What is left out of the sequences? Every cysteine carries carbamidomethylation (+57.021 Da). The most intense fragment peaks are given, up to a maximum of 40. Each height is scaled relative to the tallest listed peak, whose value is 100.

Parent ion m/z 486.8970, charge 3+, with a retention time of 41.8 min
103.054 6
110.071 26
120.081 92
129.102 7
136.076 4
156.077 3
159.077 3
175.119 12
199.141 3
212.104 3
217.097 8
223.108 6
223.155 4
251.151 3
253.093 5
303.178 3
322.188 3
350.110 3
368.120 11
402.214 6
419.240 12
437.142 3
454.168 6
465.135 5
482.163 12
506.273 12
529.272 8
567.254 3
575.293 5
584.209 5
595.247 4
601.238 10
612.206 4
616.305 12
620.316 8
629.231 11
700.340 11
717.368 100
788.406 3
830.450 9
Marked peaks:
y1 +R 175.12
y2 +F 322.19
y3 +P 419.24
y4 +S 506.27
y5 +N 620.32
y6 +P 717.37
y7 +I 830.45
b5 629.23
y3-17 402.21
y6-17 700.34
b5-17 612.21
a5 601.24
internal-PN 212.10
internal-HI-28 223.16
internal-HI 251.15
internal-DH 253.09
internal-DDH 368.12
internal-NDDH 482.16
H immonium 110.07
F immonium 120.08
Assignment: FNDDHIPNSPFR
Certainty: 99%
Could also be: n/a
Chemical formula: C65H91N19O20
Monoisotopic mass: 1457.6688 Da
Precursor mass error: +0.3 ppm
Intensity explained: 78%
Bond coverage: 7 of 11

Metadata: Source organism: Schistosoma mansoni. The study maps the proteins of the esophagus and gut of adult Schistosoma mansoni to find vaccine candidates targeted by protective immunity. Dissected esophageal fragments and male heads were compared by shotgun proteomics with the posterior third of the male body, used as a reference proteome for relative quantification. Conditions of this sample: material: esophageal fragment; time: adult, 45 days after mouse infection. Enzyme used for proteolysis: trypsin.